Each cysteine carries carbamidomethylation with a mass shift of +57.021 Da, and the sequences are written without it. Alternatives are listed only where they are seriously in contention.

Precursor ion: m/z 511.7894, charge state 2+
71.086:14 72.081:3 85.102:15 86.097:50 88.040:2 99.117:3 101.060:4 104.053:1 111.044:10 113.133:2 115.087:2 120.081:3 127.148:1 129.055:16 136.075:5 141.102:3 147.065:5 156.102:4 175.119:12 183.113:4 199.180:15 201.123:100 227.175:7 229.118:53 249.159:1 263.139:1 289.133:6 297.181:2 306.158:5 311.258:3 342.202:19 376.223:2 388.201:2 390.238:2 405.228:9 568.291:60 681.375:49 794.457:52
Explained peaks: 175.119 = y1 +R; 306.158 = y2 +M; 405.228 = y3 +V; 568.291 = y4 +Y; 681.375 = y5 +L; 794.457 = y6 +L; 229.118 = b2 +DI; 342.202 = b3 +L; 289.133 = y2-17; 388.201 = y3-17; 88.040 = a1; 201.123 = a2; 199.180 = IL-28 internal; 227.175 = IL internal; 263.139 = YV internal; 376.223 = LYV internal; 390.238 = LLY internal; 72.081 = imm. V; 86.097 = imm. L/I; 104.053 = imm. M; 136.075 = imm. Y
Likeliest peptide: DILLYVMR (very high, 99%)
Mods: none | Elemental formula: C47H79N11O12S | Calculated monoisotopic mass: 1021.5630 Da | Explained intensity: 83% | Bond coverage: 6 of 7 | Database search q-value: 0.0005 | Taxon: Nematostella vectensis | Order not fixed by the main ion series: D1-I2

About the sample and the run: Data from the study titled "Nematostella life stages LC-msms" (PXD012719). Sample species: Nematostella vectensis. The proteins had been digested by trypsin. The peptides were measured on Q Exactive. Charge deconvolution was applied to those fragments whose charge was readable.